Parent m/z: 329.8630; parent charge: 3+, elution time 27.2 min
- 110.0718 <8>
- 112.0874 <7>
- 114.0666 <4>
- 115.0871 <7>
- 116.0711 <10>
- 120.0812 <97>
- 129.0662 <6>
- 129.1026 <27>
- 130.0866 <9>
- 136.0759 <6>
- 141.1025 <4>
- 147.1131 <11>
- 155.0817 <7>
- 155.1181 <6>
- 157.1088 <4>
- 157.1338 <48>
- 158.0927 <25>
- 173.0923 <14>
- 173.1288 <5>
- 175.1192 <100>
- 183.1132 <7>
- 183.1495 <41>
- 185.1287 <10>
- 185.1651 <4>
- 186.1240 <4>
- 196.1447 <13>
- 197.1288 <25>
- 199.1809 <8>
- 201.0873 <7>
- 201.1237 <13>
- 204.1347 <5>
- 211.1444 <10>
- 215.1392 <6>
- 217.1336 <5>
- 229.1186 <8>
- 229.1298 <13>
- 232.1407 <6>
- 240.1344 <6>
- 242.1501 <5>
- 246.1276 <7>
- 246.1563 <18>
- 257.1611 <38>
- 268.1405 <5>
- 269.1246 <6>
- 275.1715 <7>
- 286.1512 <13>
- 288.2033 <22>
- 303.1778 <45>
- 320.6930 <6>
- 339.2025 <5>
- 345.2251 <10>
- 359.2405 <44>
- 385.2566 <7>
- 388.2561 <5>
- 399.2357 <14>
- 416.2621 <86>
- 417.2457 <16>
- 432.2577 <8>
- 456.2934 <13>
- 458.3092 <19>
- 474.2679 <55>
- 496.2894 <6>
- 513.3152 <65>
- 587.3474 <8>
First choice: KQFGAPLAR
How sure: 95%
Chemical formula: C45H74N14O11; Explained intensity: 33%; Bond coverage: 5 of 8; Species: Mus musculus; Order not shown by the fragments: K1-Q2, F3-A5
Matched peaks: immonium R-17 (112.0874), b2-18^2+ (120.0812), y1-18 (157.1088), y1-17 (158.0927), y1 (175.1192), y2-17 (229.1298), b2-17 (240.1344), y2 (246.1563), b2 (257.1611), int. GAPL (339.2025), y3 (359.2405), y4 (456.2934)

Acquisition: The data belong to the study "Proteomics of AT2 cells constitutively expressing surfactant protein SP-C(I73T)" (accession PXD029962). The sample was prepared from Mus musculus. Proteomic comparison of isolated lung alveolar type 2 cells from postnatal day 21 mice. Mice carry the surfactant protein C I73T knock-in mutation, with or without AT2-specific Emc3 deletion, and are compared with controls. The aim is to see how Emc3 loss changes the proteome altered by the mutation. Conditions of this sample: strain: C57BL/6J; material: isolated lung alveolar type 2 cells; genotype: Sftpc I73T knock-in (I73T/CreERT). The proteins underwent trypsin digestion. Fragmentation: HCD; instrument: Q Exactive HF.